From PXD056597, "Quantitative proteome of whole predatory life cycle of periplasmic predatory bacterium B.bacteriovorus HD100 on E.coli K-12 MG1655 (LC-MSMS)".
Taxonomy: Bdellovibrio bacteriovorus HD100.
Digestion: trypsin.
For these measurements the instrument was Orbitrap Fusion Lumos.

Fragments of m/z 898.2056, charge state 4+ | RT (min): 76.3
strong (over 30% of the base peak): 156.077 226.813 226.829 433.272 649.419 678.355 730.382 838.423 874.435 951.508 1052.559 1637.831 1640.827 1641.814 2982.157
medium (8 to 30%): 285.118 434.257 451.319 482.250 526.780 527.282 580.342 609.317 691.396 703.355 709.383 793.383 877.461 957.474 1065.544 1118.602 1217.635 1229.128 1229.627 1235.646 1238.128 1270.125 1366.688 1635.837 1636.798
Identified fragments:
mz,ion
730.38,y6
874.44,y8
433.27,b1
580.34,b2
709.38,b3
838.42,b4
951.51,b5
1052.56,b6
957.47,y9-CH4SO
Matches:
1. (+304.21)-QFEEITPGMEK(+304.21)DDVLDLM(+15.99)GSPTQTQR (prob. 60%)
2. (+304.21)-QFEEITPGM(+15.99)EK(+304.21)DDVLDLMGSPTQTQR (prob. 30%)
The peaks do not settle the modification site.
Source protein: Putative lipoprotein (Bd0275, Q6MR26)
Observed mass: 3588.793 Da